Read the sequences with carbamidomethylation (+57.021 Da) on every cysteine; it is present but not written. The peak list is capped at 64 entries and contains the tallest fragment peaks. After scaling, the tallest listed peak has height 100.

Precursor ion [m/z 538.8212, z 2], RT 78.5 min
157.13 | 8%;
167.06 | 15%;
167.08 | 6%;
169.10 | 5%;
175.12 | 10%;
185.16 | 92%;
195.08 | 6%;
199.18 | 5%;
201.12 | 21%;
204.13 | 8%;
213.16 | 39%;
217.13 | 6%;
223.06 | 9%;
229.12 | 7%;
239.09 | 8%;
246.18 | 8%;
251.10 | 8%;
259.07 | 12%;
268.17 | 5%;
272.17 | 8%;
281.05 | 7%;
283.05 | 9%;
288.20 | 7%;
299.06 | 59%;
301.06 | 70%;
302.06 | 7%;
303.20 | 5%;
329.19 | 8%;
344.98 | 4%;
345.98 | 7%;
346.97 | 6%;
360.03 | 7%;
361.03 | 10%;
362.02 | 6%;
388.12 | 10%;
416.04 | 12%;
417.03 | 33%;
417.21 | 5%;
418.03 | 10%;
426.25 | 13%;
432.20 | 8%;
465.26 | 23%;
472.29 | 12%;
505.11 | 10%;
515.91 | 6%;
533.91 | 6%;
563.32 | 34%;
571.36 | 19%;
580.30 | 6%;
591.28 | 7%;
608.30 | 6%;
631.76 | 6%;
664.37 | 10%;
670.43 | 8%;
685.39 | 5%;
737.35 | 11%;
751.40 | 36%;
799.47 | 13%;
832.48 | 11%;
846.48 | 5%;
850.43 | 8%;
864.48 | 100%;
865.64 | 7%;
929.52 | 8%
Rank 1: VILSTPYGVK (99%)
Chemical formula: C51H85N11O14; Source protein: Hydrogenase expression/formation protein (hypE, O67132); Residues: 308-317; Observed mass: 1075.628 Da; Residues the ladder does not order: V1-I2, P6-Y7, V9-K10
What each peak is: 185.16 (a2+); 213.16 (b2+); 246.18 (y2+); 303.20 (y3+); 417.21 (int(PYGV)); 563.32 (y5+); 664.37 (y6+); 751.40 (y7+); 864.48 (y8+)

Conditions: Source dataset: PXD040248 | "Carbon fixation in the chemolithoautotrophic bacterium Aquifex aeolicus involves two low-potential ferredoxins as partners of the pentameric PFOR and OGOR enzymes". The sample under study is from Aquifex aeolicus. The sample: strain: VF5; material: cells; medium: SME mineral medium with H2/CO2 and thiosulfate; time: late exponential phase; extract: soluble fraction. Digested with trypsin. Instrument: Q Exactive; fragmentation: HCD.